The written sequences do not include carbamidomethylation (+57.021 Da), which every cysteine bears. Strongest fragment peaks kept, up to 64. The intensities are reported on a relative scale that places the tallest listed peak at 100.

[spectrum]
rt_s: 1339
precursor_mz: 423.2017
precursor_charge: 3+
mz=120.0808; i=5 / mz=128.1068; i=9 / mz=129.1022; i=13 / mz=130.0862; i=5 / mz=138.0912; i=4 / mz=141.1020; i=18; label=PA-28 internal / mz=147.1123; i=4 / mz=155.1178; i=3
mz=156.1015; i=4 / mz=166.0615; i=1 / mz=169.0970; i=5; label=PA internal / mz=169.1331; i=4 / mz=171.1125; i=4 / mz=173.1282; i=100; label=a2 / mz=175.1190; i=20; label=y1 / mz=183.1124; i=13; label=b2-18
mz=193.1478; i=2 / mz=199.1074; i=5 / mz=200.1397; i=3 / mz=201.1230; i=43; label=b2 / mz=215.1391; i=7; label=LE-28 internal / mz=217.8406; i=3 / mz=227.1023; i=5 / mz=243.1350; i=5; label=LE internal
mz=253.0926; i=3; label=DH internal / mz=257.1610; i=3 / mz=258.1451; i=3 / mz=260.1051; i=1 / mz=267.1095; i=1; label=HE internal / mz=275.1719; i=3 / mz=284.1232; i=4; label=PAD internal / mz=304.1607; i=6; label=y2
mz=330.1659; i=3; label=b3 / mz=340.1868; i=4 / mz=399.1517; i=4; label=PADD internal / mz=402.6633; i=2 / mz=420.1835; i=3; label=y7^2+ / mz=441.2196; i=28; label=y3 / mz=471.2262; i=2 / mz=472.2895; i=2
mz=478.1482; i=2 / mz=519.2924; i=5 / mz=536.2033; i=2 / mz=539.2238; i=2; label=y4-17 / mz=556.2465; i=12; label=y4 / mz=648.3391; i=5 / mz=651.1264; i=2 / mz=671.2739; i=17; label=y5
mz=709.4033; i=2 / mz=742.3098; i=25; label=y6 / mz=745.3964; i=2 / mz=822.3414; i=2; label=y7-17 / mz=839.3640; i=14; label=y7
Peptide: SLEVPADDHER (near certain)
Modifications: none
Chemical formula: C52H82N16O21
Error: -0.6 ppm
Explained intensity: 75%
Bonds covered: 9 of 10
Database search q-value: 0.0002
Organism: Proteus mirabilis
Neutral mass: 1266.583 Da

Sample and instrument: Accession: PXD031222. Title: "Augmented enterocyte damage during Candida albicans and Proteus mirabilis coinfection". The study's record names Candida albicans and Proteus mirabilis HI4320. Experimental condition: strain: HI4320; medium: KBM cell culture medium; treatment: none (unconditioned medium); time: 5 h. Proteolysis was carried out with trypsin. Acquired on Q Exactive HF.